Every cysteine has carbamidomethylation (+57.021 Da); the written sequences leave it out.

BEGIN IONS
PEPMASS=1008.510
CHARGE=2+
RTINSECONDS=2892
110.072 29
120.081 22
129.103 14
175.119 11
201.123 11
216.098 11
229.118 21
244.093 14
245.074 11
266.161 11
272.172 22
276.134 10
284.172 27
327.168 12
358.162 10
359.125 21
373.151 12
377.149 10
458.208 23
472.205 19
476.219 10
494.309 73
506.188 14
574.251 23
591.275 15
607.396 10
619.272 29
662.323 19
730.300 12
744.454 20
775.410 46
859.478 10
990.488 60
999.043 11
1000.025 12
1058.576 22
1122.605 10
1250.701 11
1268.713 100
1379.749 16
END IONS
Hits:
1) LDENFQ[+0.9840]PIAQDHLPLHK: probable
2) LDENFQPIAQDHLPLHK as its M+1 isotope: unlikely
Calculated monoisotopic mass: 2015.0112 Da; Explained intensity: 64%; Backbone bonds with an ion: 11 of 16; Protein match: Peroxidasin homolog (PXDN, Q92626); Measured neutral mass: 2015.005 Da; Residues whose order the peaks leave open: L1-D2, P7-I8, A9-Q10, P14-L15, H16-K17
Labelled peaks, taking the likeliest candidate: 284.172 is y2+; 494.309 is y4+; 607.396 is y5+; 744.454 is y6+; 859.478 is y7+; 1058.576 is y9+; 1268.713 is y11+; 229.118 is b2+; 358.162 is b3+; 472.205 is b4+; 619.272 is b5+; 129.103 is y1-H2O+; 266.161 is y2-H2O+; 1250.701 is y11-H2O+; 1379.749 is y12-H2O+; 730.300 is b6-H2O+; 201.123 is a2+; 591.275 is a5+; 216.098 is internal-EN-CO; 244.093 is internal-EN; 506.188 is internal-DENF; 662.323 is internal-PIAQDH; 110.072 is imm H; 120.081 is imm F

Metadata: The biological material was derived from Homo sapiens. Conditions of this sample: material: liver tissue; method: LC-MS/MS, Q Exactive HF. The proteins were cleaved with trypsin. MS/MS fragmentation: HCD.